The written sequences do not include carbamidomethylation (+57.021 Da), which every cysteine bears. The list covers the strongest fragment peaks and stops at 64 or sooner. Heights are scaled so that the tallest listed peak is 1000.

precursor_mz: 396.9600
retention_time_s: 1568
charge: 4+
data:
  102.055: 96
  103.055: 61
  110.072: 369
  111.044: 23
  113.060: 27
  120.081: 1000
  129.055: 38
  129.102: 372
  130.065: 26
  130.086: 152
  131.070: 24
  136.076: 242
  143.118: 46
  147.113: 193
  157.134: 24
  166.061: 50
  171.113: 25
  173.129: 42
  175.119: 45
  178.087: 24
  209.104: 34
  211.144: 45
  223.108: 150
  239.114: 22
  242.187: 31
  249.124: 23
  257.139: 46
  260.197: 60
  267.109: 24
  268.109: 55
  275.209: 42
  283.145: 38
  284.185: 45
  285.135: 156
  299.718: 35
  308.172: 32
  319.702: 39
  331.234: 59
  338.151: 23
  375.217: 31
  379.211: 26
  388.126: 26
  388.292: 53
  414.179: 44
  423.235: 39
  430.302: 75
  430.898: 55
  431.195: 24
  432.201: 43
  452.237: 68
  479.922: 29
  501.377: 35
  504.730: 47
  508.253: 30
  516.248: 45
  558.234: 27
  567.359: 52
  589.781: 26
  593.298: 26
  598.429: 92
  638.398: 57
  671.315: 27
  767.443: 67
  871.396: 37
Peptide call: FFHESGLEAHVALK (almost certain)
PTMs: none | Calculated mass: 1583.8096 Da | Mass error: +0.8 ppm | From protein: Apolipoprotein B-100 (APOB, P04114) | Taxon: Homo sapiens | Neutral mass: 1583.811 Da | Residues whose order the peaks leave open: E4-L7
Ions assigned:
m/z 102.055: imm E
m/z 110.072: imm H
m/z 120.081: imm F
m/z 129.102: y1-H2O+
m/z 130.086: y1-NH3+
m/z 143.118: internal GL-CO
m/z 147.113: y1+
m/z 171.113: internal GL
m/z 209.104: internal AH
m/z 239.114: internal HE-CO
m/z 242.187: y2-H2O+
m/z 257.139: internal FH-CO
m/z 260.197: y2+
m/z 267.109: internal HE
m/z 284.185: y5++
m/z 285.135: internal FH
m/z 308.172: internal AHV
m/z 319.702: y6++
m/z 331.234: y3+
m/z 375.217: y7-H2O++
m/z 379.211: internal AHVA
m/z 414.179: internal FHE
m/z 430.302: y4+
m/z 430.898: y12+++
m/z 432.201: b3+
m/z 479.922: y13+++
m/z 567.359: y5+
m/z 638.398: y6+
m/z 767.443: y7+

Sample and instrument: Sample organism: Homo sapiens. Conditions of this sample: material: high density lipoprotein (HDL) particles; clinical group: chronic heart failure, NYHA class IIIb; fraction: SCX salt step 200 mM; method: 2D SCX/RP LC-MS/MS, Q Exactive. For these spectra the fragmentation method was HCD.